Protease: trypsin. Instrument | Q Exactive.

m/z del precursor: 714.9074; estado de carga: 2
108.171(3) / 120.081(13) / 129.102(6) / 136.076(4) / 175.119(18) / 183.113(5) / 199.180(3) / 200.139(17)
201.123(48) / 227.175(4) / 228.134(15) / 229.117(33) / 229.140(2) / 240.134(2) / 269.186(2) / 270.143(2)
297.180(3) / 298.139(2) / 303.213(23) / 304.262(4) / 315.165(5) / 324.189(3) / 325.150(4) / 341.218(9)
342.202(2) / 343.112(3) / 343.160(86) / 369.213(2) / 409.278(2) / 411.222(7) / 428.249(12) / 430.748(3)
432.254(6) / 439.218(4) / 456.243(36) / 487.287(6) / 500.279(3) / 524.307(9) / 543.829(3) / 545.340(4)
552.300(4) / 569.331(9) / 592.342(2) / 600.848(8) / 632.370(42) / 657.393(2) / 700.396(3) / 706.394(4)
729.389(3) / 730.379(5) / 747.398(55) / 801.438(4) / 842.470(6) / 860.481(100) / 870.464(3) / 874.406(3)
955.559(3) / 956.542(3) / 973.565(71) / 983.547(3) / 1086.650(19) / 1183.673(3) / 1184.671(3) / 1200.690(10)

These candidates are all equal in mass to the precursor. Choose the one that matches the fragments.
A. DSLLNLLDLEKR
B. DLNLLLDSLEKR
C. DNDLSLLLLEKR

Pick B, DLNLLLDSLEKR. A count of matched b and y ions gives 5 for A, 19 for B and 5 for C.

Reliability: 99%
Interpreted peaks:
- 175.119: y1
- 199.180: internal LL-CO
- 200.139: internal LN-CO
- 201.123: a2
- 227.175: internal LL
- 228.134: internal LN
- 229.117: b2
- 303.213: y2
- 315.165: a3
- 325.150: b3-H2O
- 341.218: internal LNL
- 342.202: internal LLD
- 343.160: b3
- 428.249: a4
- 430.748: y7++
- 432.254: y3
- 439.218: b4-NH3
- 456.243: b4
- 487.287: y8++
- 543.829: y9++
- 545.340: y4
- 552.300: b5-NH3
- 569.331: b5
- 592.342: y10-NH3++
- 600.848: y10++
- 632.370: y5
- 657.393: y11++
- 706.394: precursor-NH3++
- 729.389: y6-H2O
- 747.398: y6
- 842.470: y7-H2O
- 860.481: y7
- 955.559: y8-H2O
- 956.542: y8-NH3
- 973.565: y8
- 1086.650: y9
- 1183.673: y10-NH3
- 1184.671: y10-NH3 isotope
- 1200.690: y10